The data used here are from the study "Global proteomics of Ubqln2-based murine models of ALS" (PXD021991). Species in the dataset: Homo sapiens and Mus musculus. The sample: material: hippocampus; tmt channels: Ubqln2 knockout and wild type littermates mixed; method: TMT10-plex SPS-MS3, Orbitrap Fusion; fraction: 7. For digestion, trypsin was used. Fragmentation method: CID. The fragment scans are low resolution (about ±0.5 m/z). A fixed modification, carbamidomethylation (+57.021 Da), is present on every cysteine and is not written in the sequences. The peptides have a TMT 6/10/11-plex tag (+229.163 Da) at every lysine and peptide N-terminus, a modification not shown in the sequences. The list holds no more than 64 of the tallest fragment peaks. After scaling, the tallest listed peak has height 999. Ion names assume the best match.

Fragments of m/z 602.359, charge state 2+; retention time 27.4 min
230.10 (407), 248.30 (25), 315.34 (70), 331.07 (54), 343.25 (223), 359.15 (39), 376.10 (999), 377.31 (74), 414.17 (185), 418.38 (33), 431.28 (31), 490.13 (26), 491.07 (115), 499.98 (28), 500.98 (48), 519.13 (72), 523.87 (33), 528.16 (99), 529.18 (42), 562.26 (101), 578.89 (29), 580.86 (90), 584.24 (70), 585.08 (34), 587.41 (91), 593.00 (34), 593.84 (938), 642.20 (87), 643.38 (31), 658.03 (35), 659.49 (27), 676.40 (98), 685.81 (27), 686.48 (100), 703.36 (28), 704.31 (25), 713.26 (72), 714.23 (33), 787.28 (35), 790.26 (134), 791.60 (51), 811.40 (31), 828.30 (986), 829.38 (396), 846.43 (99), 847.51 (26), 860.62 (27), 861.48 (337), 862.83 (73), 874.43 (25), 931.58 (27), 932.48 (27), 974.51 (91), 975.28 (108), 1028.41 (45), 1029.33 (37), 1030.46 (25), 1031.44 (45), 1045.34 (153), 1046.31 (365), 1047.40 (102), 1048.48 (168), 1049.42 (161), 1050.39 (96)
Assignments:
y1: 376.10
y2: 491.07
y3: 562.26
y4: 676.40
y5: 790.26
y6: 861.48
y6^2: 431.28
b1: 343.25
b2: 414.17
b3: 528.16
b4: 642.20
b5: 713.26
b6: 828.30
y1-NH3: 359.15
b6-NH3: 811.40
b3 iso1: 529.18
b4 iso1: 643.38
b5 iso1: 714.23
b6 iso1: 829.38
Likeliest peptide: LANNADK - 99%
Mods: only the fixed ones
Molecular formula: C46[13C]8H92N12[15N]2O16
Bond coverage: 6 of 6
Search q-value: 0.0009
Neutral mass: 1202.703 Da